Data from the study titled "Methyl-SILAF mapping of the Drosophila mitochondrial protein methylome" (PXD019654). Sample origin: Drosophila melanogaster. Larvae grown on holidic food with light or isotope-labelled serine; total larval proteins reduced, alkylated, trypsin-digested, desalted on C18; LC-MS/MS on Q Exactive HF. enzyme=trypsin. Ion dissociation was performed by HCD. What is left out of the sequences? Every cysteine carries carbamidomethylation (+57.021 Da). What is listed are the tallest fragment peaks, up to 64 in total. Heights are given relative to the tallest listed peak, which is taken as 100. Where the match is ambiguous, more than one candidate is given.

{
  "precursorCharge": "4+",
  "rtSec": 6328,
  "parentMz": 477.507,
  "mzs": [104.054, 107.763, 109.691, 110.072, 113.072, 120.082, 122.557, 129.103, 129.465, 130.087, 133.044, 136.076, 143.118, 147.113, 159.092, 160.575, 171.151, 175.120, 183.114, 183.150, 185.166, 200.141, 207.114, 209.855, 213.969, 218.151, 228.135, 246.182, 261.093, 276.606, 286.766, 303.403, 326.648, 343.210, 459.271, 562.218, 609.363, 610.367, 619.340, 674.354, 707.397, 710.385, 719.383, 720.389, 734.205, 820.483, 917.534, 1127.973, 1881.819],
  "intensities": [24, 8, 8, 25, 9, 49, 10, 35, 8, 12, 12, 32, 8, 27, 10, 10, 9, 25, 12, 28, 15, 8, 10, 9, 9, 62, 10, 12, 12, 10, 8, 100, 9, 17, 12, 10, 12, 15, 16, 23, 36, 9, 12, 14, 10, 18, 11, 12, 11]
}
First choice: LNSFICPGTPIGGLHPAR (fairly confident)
Elemental formula: C85H135N25O23S
Bonds covered: 6 of 17
Observed mass: 1905.999 Da
Peak labels: 175.12 y1, 343.21 y3, 707.40 y7, 820.48 y8, 917.53 y9, 459.27 y9²⁺, 228.14 b2, 200.14 a2, 110.07 imm H, 120.08 imm F, 133.04 imm C(cam)